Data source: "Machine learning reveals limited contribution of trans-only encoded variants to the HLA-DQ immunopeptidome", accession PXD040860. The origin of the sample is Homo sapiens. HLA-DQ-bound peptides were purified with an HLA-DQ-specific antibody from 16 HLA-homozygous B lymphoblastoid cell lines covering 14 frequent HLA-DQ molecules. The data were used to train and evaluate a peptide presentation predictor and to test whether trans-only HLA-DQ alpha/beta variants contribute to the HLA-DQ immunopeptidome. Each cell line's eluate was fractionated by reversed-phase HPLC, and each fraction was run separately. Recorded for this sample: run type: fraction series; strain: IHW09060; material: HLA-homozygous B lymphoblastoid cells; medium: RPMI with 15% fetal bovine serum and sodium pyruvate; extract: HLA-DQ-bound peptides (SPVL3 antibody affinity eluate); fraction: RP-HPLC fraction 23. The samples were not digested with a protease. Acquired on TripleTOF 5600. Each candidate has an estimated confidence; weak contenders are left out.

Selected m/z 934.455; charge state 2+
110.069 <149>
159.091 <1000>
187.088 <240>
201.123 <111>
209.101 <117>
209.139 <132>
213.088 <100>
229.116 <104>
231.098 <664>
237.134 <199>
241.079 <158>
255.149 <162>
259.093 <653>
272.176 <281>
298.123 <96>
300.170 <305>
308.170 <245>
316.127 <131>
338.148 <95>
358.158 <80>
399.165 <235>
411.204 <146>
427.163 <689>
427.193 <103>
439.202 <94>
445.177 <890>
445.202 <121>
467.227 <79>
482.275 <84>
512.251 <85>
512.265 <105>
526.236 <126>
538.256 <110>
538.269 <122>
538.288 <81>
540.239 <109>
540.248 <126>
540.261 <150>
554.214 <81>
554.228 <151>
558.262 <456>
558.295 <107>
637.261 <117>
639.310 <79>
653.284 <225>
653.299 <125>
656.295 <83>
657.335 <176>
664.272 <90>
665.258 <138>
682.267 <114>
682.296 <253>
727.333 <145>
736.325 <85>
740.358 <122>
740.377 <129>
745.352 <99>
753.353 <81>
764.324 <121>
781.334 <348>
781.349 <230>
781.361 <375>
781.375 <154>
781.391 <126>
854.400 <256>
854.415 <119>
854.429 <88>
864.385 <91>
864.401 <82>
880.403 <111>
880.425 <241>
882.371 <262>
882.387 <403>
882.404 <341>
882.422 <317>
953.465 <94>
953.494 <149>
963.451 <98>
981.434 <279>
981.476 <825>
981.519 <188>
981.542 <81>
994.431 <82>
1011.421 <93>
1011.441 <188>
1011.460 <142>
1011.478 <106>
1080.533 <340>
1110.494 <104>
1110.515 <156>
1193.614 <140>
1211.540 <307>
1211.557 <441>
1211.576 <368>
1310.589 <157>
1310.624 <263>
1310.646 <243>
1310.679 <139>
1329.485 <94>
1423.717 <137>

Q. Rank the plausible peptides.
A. EEWLVTVQDTEAHVPD
Probability correct: 99%

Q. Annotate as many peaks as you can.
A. 110.069 imm H, 159.091 imm W, 213.088 y2-H2O, 231.098 y2, 241.079 b2-H2O, 259.093 b2, 308.170 int AHV, 338.148 int EAH, 427.163 b3-H2O, 439.202 int TEAH, 445.177 b3, 467.227 y4, 538.256 y5, 540.248 b4-H2O, 558.262 b4, 639.310 b5-H2O, 657.335 b5, 740.358 b6-H2O, 994.431 y9-NH3, 1011.441 y9, 1110.515 y10, 1211.557 y11, 1310.624 y12, 1423.717 y13

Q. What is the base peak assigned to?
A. m/z 159.091: imm W, the immonium ion of tryptophan.

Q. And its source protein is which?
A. Major vault protein (MVP, Q14764), residues 247 to 262.

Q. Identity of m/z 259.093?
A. The peak at m/z 259.093 belongs to b2, i.e. the first 2 residues (EE), charge 1+.